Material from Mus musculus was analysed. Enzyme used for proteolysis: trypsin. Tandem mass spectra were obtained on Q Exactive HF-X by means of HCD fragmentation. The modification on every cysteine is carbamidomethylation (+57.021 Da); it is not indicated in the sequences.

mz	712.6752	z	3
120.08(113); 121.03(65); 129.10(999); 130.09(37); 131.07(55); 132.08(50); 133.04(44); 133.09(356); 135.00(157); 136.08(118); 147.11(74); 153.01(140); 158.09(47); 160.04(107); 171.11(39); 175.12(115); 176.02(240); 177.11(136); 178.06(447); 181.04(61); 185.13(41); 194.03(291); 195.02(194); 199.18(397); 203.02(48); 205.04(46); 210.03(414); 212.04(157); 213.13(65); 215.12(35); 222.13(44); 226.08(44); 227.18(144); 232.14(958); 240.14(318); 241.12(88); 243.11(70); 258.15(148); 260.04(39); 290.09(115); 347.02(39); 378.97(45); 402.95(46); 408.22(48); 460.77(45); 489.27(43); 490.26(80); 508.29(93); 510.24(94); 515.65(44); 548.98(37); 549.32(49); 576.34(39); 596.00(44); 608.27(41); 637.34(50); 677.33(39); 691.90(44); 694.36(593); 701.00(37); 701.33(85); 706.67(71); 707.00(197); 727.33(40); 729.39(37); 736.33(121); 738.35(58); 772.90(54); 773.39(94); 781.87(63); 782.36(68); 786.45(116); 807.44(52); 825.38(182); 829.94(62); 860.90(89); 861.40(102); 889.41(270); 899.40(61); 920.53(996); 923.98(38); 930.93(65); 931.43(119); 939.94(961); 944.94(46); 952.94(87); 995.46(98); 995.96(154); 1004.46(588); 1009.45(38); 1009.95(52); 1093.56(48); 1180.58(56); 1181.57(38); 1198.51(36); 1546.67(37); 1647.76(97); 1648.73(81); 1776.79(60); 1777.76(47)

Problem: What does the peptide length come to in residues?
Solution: It has 18 residues.

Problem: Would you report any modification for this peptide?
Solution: Nope.

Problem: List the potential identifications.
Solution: KETGASSFLCRYPEYDGR
Reliability: 90%

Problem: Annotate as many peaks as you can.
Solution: 175.12 is y1, 232.14 is y2, 510.24 is y4, 736.33 is y6, 899.40 is y7, 608.27 is y9 2+, 738.35 is y11 2+, 781.87 is y12 2+, 825.38 is y13 2+, 860.90 is y14 2+, 889.41 is y15 2+, 939.94 is y16 2+, 1004.46 is y17 2+, 258.15 is b2, 952.94 is b16 2+, 158.09 is y1-NH3, 215.12 is y2-NH3, 1198.51 is y9-NH3, 930.93 is y16-H2O 2+, 931.43 is y16-NH3 2+, 995.46 is y17-H2O 2+, 240.14 is b2-H2O, 241.12 is b2-NH3, 706.67 is prec-H2O 3+, 707.00 is prec-NH3 3+, 120.08 is imm(F), 133.04 is imm(C(cam)), 136.08 is imm(Y), 861.40 is y14 2+ isotope, 995.96 is y17-H2O 2+ isotope

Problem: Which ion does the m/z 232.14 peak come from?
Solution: The peak at m/z 232.14 is assigned to y2, which represents the last 2 residues (GR), charge 1+.

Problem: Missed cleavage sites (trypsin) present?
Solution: n = 2; after K1 and R11.

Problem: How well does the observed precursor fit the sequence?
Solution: That is an error of +13.8 ppm, since the calculated m/z is 712.6653.